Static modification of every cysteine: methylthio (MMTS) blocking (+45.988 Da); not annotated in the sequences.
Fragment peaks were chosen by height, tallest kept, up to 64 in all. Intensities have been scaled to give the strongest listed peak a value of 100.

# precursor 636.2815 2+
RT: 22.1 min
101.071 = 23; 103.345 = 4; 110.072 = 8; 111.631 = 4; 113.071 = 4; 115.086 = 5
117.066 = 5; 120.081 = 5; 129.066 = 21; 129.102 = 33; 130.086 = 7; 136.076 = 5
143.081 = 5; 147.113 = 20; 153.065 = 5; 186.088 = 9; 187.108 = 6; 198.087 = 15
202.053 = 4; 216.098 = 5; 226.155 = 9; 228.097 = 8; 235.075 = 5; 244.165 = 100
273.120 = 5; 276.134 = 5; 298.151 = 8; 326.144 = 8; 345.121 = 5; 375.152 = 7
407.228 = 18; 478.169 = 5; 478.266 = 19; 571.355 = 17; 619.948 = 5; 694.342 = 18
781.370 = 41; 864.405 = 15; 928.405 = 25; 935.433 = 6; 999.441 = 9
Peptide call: GAGSAM(ox)STDAYPK (99%)
Modifications: oxidation on M6
Molecular formula: C52H82N14O21S
Theoretical neutral mass: 1270.5500 Da
Backbone bonds with an ion: 10 of 12
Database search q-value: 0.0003
Source protein: Synaptosomal-associated protein 29 (SNAP29, O95721)
Protein positions: 179-191
Species: Homo sapiens
Peaks accounted for: y2 244.17, y7 781.37, y1-H2O 129.10, y8 928.41, a2 101.07, b2 129.07, y1 147.11, y4 478.27, y3 407.23, y6 694.34, internal AGS-H2O 198.09, y8-CH4SO 864.41, b3 186.09, y9 999.44, y2-H2O 226.16, b5-H2O 326.14, y1-NH3 130.09, internal STDA 375.15, internal M(ox)S 235.08, b4 273.12, immonium Y 136.08, internal AGS 216.10

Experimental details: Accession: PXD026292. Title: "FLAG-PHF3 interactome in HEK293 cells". Source organism: Homo sapiens. Conditions of this sample: strain: HEK293T; material: cells (anti-FLAG immunoprecipitate); treatment: empty vector control; time: 48 h after transfection; extract: glycine eluate, trypsin digest. The proteins underwent trypsin digestion. How were the spectra acquired? On Q Exactive, using HCD.